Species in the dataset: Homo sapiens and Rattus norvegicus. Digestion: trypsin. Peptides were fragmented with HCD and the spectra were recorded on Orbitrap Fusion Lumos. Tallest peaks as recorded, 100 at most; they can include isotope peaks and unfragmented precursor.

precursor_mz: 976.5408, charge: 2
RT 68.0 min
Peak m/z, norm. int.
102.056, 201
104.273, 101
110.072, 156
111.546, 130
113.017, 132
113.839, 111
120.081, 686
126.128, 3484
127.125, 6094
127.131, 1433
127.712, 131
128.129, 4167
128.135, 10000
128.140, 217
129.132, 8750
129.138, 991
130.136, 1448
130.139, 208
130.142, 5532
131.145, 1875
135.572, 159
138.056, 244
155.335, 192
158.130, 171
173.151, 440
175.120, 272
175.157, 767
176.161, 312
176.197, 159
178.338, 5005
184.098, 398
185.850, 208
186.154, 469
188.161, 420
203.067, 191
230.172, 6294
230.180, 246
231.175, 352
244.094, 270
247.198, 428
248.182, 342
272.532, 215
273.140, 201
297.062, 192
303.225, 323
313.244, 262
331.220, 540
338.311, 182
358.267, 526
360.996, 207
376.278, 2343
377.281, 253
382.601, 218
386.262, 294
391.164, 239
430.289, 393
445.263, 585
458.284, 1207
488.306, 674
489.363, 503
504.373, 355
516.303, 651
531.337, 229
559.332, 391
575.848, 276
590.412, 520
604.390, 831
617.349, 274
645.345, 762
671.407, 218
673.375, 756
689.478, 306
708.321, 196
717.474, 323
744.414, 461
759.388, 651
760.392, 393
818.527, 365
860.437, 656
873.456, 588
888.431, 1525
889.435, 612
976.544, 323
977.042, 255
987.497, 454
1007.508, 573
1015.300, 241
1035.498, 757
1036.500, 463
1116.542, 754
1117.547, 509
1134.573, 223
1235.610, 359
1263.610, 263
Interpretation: (+229.16)-TNAENEFVTIK(+100.02)K(+229.16)
Confidence: probable
PTMs: a TMT 6/10/11-plex tag on the N-terminus, succinylation on K11 and a TMT 6/10/11-plex tag on K12
Monoisotopic mass: 1951.0668 Da
Mass error: +0.1 ppm
Share of listed intensity explained: 75%
Bonds covered: 11 of 11
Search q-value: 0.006
Stretches of unproven order: none
Labelled peaks: 102.056 is imm E | 120.081 is imm F | 126.128 is tag reporter | 127.125 is tag reporter | 127.131 is tag reporter | 128.129 is tag reporter | 128.135 is tag reporter | 128.140 is tag reporter | 129.132 is tag reporter | 129.138 is tag reporter | 130.136 is tag reporter | 130.139 is tag reporter | 130.142 is tag reporter | 131.145 is tag reporter | 230.172 is intact tag | 231.175 is intact tag iso1 | 303.225 is a1 | 331.220 is b1 | 358.267 is y1-H2O | 376.278 is y1 | 377.281 is y1 iso1 | 391.164 is int NEF | 445.263 is b2 | 488.306 is a3 | 516.303 is b3 | 604.390 is y2 | 617.349 is a4 | 645.345 is b4 | 717.474 is y3 | 759.388 is b5 | 760.392 is b5 iso1 | 818.527 is y4 | 860.437 is a6 | 888.431 is b6 | 889.435 is b6 iso1 | 976.544 is parent²⁺ | 977.042 is parent²⁺ iso1 | 1007.508 is a7 | 1035.498 is b7 | 1036.500 is b7 iso1 | 1134.573 is b8 | 1235.610 is b9